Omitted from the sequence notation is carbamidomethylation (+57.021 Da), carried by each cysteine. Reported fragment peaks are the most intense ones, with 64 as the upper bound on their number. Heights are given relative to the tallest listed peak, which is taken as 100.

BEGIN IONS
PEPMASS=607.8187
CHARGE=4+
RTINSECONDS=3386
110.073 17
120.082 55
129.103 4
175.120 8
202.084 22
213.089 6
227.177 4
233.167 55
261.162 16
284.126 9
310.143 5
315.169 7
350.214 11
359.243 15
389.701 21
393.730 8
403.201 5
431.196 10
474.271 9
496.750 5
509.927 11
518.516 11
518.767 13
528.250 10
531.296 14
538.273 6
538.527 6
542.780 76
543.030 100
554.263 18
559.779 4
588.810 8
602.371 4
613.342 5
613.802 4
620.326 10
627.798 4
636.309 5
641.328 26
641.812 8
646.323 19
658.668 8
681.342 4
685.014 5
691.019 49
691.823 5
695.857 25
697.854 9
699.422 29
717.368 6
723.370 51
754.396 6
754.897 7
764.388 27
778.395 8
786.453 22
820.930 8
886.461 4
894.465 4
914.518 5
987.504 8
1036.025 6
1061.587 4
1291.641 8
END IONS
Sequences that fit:
- FLPPDAFIHVDDFQSPKDLAR [almost certain, 99%]
Precursor error: +9.6 ppm
Matched intensity: 79%
Bonds covered: 18 of 20
Observed mass: 2427.246 Da
Peak identities:
110.073 → H immonium
120.082 → F immonium
175.120 → y1
213.089 → internal-PD
233.167 → a2
261.162 → b2
284.126 → internal-PDA
310.143 → internal-PPD
350.214 → y6 2+
359.243 → y3
393.730 → y7 2+
431.196 → internal-PDAF
474.271 → y4
509.927 → y13 3+
518.516 → y18 4+
518.767 → y18 4+ M+1
528.250 → internal-PPDAF
531.296 → y9 2+
542.780 → y19 4+
543.030 → y19 4+ M+1
588.810 → y10 2+
602.371 → y5
620.326 → y16 3+
646.323 → y11 2+
658.668 → y17 3+
681.342 → internal-PDAFIH
691.019 → y18 3+
695.857 → y12 2+
699.422 → y6
723.370 → y19 3+
764.388 → y13 2+
786.453 → y7
820.930 → y14 2+
894.465 → y15 2+
914.518 → y8
987.504 → y17 2+
1036.025 → y18 2+
1061.587 → y9
1291.641 → y11

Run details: The origin of the sample is Homo sapiens. Cleaved with trypsin. Fragmentation: HCD.